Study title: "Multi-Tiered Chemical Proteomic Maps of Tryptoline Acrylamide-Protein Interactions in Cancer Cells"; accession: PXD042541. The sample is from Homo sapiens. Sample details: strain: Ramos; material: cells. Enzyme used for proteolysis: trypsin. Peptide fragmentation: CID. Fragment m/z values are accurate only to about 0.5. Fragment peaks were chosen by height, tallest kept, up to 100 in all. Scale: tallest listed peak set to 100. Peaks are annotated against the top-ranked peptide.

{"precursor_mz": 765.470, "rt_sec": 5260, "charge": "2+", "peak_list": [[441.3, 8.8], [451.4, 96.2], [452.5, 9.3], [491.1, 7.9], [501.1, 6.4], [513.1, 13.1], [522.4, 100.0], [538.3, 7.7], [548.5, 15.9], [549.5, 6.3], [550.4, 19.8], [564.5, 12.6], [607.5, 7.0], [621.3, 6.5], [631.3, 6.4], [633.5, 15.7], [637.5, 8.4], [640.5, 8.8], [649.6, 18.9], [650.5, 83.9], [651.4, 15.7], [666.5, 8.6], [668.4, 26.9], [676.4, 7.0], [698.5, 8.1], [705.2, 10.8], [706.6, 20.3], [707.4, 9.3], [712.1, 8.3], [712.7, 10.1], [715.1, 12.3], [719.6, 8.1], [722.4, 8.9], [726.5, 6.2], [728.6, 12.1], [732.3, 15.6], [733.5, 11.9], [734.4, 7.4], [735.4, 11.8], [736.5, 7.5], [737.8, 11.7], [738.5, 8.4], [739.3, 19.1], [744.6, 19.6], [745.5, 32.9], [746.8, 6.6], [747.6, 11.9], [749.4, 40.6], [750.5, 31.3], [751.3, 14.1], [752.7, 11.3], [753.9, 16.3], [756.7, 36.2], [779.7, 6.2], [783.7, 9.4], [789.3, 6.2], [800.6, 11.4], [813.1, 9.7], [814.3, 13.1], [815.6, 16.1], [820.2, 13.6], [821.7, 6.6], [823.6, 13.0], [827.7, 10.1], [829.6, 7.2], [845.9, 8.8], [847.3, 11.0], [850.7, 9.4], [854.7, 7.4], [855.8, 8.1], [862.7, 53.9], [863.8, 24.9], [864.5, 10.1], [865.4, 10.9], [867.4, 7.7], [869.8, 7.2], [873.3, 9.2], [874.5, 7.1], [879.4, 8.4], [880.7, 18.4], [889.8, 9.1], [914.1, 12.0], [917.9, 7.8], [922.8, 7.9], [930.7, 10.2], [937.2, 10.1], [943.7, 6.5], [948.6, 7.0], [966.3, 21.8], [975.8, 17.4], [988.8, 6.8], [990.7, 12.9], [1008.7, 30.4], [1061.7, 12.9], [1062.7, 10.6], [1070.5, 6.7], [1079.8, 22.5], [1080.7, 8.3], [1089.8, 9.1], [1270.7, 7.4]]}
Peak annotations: 451.4 is y1, 522.4 is y2, 650.5 is y3, 862.7 is y5, 975.8 is y6, 1089.8 is y7, 666.5 is y9²⁺, 715.1 is y10²⁺, 441.3 is b4, 668.4 is b6, 880.7 is b8, 1008.7 is b9, 1079.8 is b10, 633.5 is y3-NH3, 745.5 is y4-H2O, 538.3 is b5-NH3, 749.4 is b7-H2O, 990.7 is b9-H2O, 1061.7 is b10-H2O, 756.7 is precursor-H2O²⁺, 452.5 is y1+i, 863.8 is y5+i, 1062.7 is b10-H2O+i, 1080.7 is b10+i
Candidate: TPLENLVLQAK[TMTpro] (99%)
Chemical formula: C63[13C]7H121N15[15N]2O20 | Share of listed intensity explained: 46% | Backbone bonds with an ion: 8 of 10 | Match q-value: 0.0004 | Protein match: ATP-dependent RNA helicase DHX30 (DHX30, Q7L2E3) | Neutral mass: 1528.925 Da | Residues whose order the peaks leave open: L3-E4, V7-L8